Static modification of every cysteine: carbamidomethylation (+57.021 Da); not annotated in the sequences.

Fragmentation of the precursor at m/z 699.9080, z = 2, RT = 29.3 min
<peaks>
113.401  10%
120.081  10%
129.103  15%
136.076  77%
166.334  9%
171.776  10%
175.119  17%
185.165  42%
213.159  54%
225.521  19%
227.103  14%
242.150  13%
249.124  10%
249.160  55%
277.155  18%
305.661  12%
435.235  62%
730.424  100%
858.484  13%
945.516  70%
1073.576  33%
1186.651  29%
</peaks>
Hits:
1) VLLQSQPVVPYR (near certain)
Mods: none
Molecular formula: C65H107N17O17
Calculated mass: 1397.8031 Da
Share of listed intensity explained: 74%
Bonds covered: 7 of 11
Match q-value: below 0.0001
Stretches of unproven order: V1-L2, P7-V9, P10-Y11
Fragment matches: 136.076 is Imm-Y | 175.119 is y1 | 185.165 is a2 | 213.159 is b2 | 242.150 is int LQ | 435.235 is y3 | 730.424 is y6 | 858.484 is y7 | 945.516 is y8 | 1073.576 is y9 | 1186.651 is y10

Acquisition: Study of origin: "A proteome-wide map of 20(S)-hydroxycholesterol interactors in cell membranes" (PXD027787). The sample comes from Mus musculus. Recorded for this sample: strain: NIH3T3; material: cell lysate; extract: biotinylated 20(S)-hydroxycholesterol probe pulldown. The peptides come from proteins digested with trypsin. How were the ions fragmented? By HCD.